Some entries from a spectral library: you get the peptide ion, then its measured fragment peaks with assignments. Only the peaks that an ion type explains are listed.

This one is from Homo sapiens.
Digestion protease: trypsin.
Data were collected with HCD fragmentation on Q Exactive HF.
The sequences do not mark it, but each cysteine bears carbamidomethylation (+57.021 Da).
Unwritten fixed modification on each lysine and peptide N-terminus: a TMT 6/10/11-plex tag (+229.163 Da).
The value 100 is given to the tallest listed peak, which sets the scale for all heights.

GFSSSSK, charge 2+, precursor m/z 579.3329
230.170 100 intact tag
259.197 8 a1
287.192 20 b1
376.276 24 y1
406.265 16 a2
434.260 13 b2
463.307 12 y2
493.297 5 a3
521.292 14 b3
550.340 7 y3
570.327 5 p-H2O++
608.325 8 b4
637.372 13 y4
667.361 5 a5
695.355 12 b5
724.404 12 y5
871.474 6 y6
Confidence: secure

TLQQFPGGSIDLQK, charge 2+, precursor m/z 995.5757
120.081 5 imm(F)
212.103 8 int PGG
230.170 100 intact tag
242.150 5 int LQ
299.135 5 int PGGS
303.223 15 a1
331.218 46 b1
376.276 36 y1
416.307 10 a2
426.291 5 b2-H2O
444.302 29 b2
487.308 5 y2-NH3
504.334 20 y2
527.246 10 int PGGSID
544.366 14 a3
572.361 49 b3
617.419 36 y3
672.424 19 a4
700.419 50 b4
732.445 12 y4
819.492 20 a5
847.488 18 b5
1046.604 5 y8
1143.657 32 y9
Confidence: secure

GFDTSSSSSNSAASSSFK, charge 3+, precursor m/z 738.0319
159.076 14 int SA
202.082 21 int SN
230.170 100 intact tag
376.276 95 y1
434.260 12 b2
523.344 54 y2
549.287 68 b3
610.377 50 y3
632.324 12 b4-H2O
650.335 40 b4
697.408 45 y4
719.356 23 b5-H2O
784.440 55 y5
796.404 14 a6
806.388 30 b6-H2O
824.398 41 b6
855.477 33 y6
883.437 12 a7
893.420 31 b7-H2O
911.431 28 b7
926.514 14 y7
980.452 17 b8-H2O
998.464 19 b8
1067.485 17 b9-H2O
Confidence: secure

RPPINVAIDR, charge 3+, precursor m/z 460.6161
112.087 15 imm(R-NH3)
158.092 23 y1-NH3
175.119 100 y1
230.170 51 intact tag
233.652 26 b2-NH3++
273.119 14 y2-NH3
403.230 11 y3
404.255 31 b5++
453.789 13 b6++
466.298 14 b2-NH3
474.267 31 y4
489.308 21 b7++
573.336 15 y5
687.378 23 y6
807.504 10 b5
994.568 16 y9
Confidence: secure

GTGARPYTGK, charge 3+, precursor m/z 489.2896
112.087 17 imm(R-NH3)
230.170 80 intact tag
233.129 30 int PY-CO
261.123 11 int PY
287.192 12 b1
336.703 17 b5++
360.244 8 a2
376.276 23 y1
376.716 13 b6-NH3++
388.240 15 b2
433.297 52 y2
445.261 42 b3
516.298 30 b4
534.345 63 y3
655.371 100 b5-NH3
697.409 26 y4
794.461 52 y5
Confidence: secure